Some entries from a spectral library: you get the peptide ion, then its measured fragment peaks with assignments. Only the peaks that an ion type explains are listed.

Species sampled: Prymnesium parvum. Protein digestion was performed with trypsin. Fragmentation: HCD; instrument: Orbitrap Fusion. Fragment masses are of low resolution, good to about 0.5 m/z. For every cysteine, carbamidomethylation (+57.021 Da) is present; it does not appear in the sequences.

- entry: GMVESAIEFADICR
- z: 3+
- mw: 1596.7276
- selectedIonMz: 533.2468
(157.12, 80) [y1-H2O]
(161.06, 79) [a2]
(175.13, 63) [y1]
(288.24, 42) [b3 or b6++]
(318.15, 36) [y2-NH3 or y5++]
(334.99, 65) [y2]
(448.17, 96) [y3]
(449.30, 37) [y3 13C]
(563.23, 96) [y4]
(634.15, 37) [y5]
(781.47, 100) [y6]
//
Estimated confidence: firm

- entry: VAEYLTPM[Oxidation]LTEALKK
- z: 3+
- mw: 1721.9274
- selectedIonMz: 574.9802
(136.10, 48) [immonium Y]
(143.11, 100) [a2]
(147.17, 14) [y1]
(171.11, 90) [b2]
(275.23, 24) [y2]
(300.21, 22) [b3]
(388.25, 16) [y3]
(459.31, 16) [y4]
(514.87, 11) [y9-H2O++]
(523.80, 47) [y9++]
(588.38, 14) [y5]
(689.46, 18) [y6]
(802.54, 23) [y7]
(1046.63, 74) [y9]
(1047.61, 30) [y9 13C]
(1147.63, 27) [y10]
//
Estimated confidence: firm

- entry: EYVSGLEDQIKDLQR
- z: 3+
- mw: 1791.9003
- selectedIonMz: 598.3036
(136.04, 96) [immonium Y]
(175.15, 41) [y1]
(265.18, 94) [a2]
(293.12, 51) [b2]
(374.13, 26) [b3-H2O]
(416.26, 38) [y3]
(508.29, 17) [y8++]
(531.24, 43) [y4]
(657.84, 46) [y11++]
(659.39, 54) [y5]
(701.38, 100) [y12++]
(750.95, 19) [y13++]
(772.47, 32) [y6]
(900.44, 26) [y7]
(1015.51, 21) [y8]
(1144.58, 25) [y9]
//
Estimated confidence: firm